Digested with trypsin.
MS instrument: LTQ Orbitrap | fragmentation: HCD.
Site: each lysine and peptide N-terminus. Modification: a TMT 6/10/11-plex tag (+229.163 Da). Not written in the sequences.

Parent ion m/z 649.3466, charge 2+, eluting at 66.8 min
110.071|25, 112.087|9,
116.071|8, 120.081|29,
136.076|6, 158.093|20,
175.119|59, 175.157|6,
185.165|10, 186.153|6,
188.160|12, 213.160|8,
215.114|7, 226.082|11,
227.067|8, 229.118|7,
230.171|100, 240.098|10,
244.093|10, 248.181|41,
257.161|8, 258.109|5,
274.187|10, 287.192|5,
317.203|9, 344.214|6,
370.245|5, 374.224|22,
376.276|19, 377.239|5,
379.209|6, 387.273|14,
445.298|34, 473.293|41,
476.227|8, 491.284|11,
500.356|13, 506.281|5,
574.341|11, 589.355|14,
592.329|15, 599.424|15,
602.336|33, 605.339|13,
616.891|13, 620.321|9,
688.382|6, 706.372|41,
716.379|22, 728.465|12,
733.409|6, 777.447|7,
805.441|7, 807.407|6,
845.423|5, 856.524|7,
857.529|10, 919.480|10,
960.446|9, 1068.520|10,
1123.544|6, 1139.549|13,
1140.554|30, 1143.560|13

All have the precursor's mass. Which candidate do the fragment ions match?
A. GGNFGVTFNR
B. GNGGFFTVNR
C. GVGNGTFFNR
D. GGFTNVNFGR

(D)

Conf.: 0.99
Peak assignments: y1 = 175.12 | y3 = 379.21 | y7 = 807.41 | b1 = 287.19 | b2 = 344.21 | b3 = 491.28 | b4 = 592.33 | b5 = 706.37 | b6 = 805.44 | b7 = 919.48 | y1-NH3 = 158.09 | y2-NH3 = 215.11 | y4-NH3 = 476.23 | a6 = 777.45 | imm. R-NH3 = 112.09 | imm. F = 120.08 | intact tag = 230.17